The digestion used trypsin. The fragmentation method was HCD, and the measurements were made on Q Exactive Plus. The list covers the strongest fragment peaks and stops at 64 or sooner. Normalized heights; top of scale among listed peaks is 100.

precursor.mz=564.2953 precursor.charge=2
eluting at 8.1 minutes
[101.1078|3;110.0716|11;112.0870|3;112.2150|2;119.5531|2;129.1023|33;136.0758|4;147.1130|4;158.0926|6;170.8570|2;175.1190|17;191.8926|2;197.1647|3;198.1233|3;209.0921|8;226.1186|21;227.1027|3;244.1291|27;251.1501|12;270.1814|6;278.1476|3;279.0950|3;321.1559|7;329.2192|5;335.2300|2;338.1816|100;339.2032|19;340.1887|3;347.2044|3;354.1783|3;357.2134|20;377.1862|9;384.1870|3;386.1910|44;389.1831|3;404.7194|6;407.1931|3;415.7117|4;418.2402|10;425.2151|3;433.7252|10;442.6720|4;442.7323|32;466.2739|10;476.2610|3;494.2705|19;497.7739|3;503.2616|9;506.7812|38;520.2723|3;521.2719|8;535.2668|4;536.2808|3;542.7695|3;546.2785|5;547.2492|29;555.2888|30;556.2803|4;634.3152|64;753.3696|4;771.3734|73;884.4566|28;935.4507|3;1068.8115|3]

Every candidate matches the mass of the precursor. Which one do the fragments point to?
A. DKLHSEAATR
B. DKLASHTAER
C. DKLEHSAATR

A, sequence DKLHSEAATR. How many b and y ions match? 12 for A, 8 for B and 10 for C.

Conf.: 0.99
Assignments: 101.1078 (immonium K) | 110.0716 (immonium H) | 112.0870 (immonium R-NH3) | 158.0926 (y1-NH3) | 175.1190 (y1) | 226.1186 (b2-H2O) | 227.1027 (b2-NH3) | 244.1291 (b2) | 251.1501 (LH internal) | 329.2192 (a3) | 338.1816 (LHS internal) | 339.2032 (b3-H2O) | 340.1887 (b3-NH3) | 347.2044 (y3) | 357.2134 (b3) | 377.1862 (y7-H2O²⁺) | 386.1910 (y7²⁺) | 418.2402 (y4) | 433.7252 (y8-H2O²⁺) | 442.7323 (y8²⁺) | 466.2739 (a4) | 476.2610 (b4-H2O) | 494.2705 (b4) | 497.7739 (y9-H2O²⁺) | 506.7812 (y9²⁺) | 555.2888 (p-H2O²⁺) | 634.3152 (y6) | 753.3696 (y7-H2O) | 771.3734 (y7) | 884.4566 (y8) | 935.4507 (b9-H2O)